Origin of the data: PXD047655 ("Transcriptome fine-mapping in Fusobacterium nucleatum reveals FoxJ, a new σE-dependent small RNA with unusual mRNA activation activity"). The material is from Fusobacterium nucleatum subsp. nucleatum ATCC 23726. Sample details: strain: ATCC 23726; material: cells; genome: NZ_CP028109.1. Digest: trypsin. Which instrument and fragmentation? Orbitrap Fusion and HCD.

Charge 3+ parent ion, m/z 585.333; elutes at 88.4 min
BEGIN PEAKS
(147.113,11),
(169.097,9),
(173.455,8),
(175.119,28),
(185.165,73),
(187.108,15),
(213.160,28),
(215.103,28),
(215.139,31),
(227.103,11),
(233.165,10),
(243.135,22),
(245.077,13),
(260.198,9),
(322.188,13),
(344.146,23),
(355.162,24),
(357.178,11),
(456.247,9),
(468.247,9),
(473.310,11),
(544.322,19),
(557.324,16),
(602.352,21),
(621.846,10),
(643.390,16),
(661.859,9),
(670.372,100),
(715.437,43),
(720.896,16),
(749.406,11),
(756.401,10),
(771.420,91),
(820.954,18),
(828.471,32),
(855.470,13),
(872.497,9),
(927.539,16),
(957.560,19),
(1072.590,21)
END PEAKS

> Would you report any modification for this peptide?
None.

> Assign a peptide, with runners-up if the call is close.
IVTTPEQIVLEEARR
How sure: very high

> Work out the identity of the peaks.
y11^2 at 670.372; y13^2 at 771.420; a2 at 185.165; int LE-28 at 215.139; y1 at 175.119; b2 at 213.160; int PEQ at 355.162; int LE at 243.135; y14^2 at 820.954; y9^2 at 557.324; y12^2 at 720.896; y7-17 at 855.470; int PE at 227.103; y10^2 at 621.846; y6-17 at 756.401; y7 at 872.497; int PEQI at 468.247; y11-17^2 at 661.859
Apparently also in the isolation window: VDEIIENVLK (2+), giving y1 at 147.113; b2 at 215.103; y2 at 260.198; b3 at 344.146; y4 at 473.310; y5 at 602.352; y6 at 715.437; y8 at 957.560; y9 at 1072.590